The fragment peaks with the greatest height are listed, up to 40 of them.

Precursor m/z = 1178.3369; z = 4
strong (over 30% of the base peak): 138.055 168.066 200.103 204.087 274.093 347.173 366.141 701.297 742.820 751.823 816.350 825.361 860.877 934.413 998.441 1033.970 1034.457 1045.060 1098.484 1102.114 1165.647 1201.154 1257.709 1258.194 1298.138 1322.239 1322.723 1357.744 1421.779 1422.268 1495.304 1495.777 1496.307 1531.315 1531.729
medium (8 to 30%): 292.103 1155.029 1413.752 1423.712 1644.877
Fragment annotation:
mz,ion
1644.877,y13
1045.060,y17^2
1165.647,y19^2 +QL
1201.154,y20^2 +A
1257.709,y21^2 +I
1322.239,y22^2 +E
1357.744,y23^2 +A
1421.779,y24^2 +Q
1495.304,y25^2 +F
701.297,b12^2
751.823,b13^2 +T
825.361,b14^2 +F
860.877,b15^2 +A
934.413,b16^2 +F
998.441,b17^2 +Q
1033.970,b18^2 +A
1098.484,b19^2 +E
1155.029,b20^2 +I
742.820,b13-H2O^2
816.350,b14-H2O^2
200.103,int(QA)
347.173,int(AFQ)
Best candidate: PEEVHHGEEEVETFAFQAEIAQLMSLIINTFYSNKEIFLR with an M+1 precursor
ID confidence: strong
Modified residues: none | Molecular formula: C214H322N52O66S | Monoisotopic mass: 4708.3159 Da | Matched intensity: 52% | Cleavages seen: 12 of 39 | Species: Homo sapiens | Stretches of unproven order: P1-E12, Q22-L23, M24-I27, I28-R40

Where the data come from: The sample derives from Homo sapiens. Sample details: strain: MDA-MB-231 parental; material: conditioned medium (secretome); treatment: normoxia (21% oxygen); time: 24 h; medium: serum-free DMEM; method: label-free. Enzymatic digestion was performed using trypsin. Acquired with HCD fragmentation.